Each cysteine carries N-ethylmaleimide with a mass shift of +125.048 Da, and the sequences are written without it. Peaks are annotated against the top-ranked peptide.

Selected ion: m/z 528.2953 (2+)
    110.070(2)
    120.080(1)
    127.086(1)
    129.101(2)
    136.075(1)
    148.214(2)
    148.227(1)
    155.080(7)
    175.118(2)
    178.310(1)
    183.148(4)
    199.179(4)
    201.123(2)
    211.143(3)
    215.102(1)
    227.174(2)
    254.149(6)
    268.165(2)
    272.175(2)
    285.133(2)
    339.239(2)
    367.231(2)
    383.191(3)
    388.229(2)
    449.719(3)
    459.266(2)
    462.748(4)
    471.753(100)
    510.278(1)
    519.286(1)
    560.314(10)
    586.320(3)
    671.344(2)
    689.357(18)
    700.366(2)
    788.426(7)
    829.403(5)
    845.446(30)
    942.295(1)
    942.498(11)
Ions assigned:
175.118: y1 +R
388.229: y3 +NV
459.266: y4 +A
560.314: y5 +T
689.357: y6 +E
788.426: y7 +V
845.446: y8 +G
942.498: y9 +P
471.753: y9^2
211.143: b2 +IP
268.165: b3 +G
367.231: b4 +V
671.344: y6-H2O
462.748: y9-H2O^2
183.148: a2
339.239: a4
519.286: precursor-H2O^2
127.086: int(PG-CO)
155.080: int(PG)
254.149: int(PGV)
383.191: int(PGVE)
Proposed sequence: IPGVETANVR - 99%
Theoretical neutral mass: 1054.5771 Da
Precursor mass error: -1.0 ppm
Matched intensity: 85%
Bonds covered: 8 of 9
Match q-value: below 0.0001
Specificity: one end was not made by the enzyme

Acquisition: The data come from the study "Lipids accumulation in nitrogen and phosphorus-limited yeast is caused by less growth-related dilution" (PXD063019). The study's record names Yarrowia lipolytica and Rhodotorula toruloides. Sample conditions: strain: IFO0880; material: cells; method: label-free data-dependent acquisition, Orbitrap Fusion Lumos. Digestion: trypsin. Fragmentation = HCD.